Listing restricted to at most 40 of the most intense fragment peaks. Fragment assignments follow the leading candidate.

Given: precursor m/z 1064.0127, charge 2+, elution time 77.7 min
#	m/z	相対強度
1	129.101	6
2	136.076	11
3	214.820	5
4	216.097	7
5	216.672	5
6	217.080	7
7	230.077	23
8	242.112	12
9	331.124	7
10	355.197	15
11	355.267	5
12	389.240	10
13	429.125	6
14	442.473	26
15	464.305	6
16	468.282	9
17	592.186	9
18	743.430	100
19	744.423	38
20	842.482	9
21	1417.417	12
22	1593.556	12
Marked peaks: y3 389.240, y7 743.430, b2 230.077, b3 331.124, y1-H2O 129.101, b4-NH3 429.125, b5-NH3 592.186, internal NT 216.097, internal TD 217.080, internal PGS 242.112, internal PGSL 355.197, internal PGSLL 468.282, Imm-Y 136.076
Potential peptides:
1. DNTDYDLTAEFVPGSLLEK | 90%
PTMs: none; Molecular formula: C94H143N21O35; Precursor mass error: +2.5 ppm; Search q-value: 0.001; Measured neutral mass: 2126.011 Da; Order taken from the database: D1-N2, D4-V12, P13-L16, L17-K19

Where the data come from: Cell pellets lysed in SDS/DTT with heating and sonication, FASP digestion with trypsin, desalted; nanoLC on a 50 cm C18 column with a 90 min gradient; Q Exactive data-dependent top-10 HCD. Experimental condition: material: cell pellet. The peptides result from digestion with trypsin. Acquired on Q Exactive.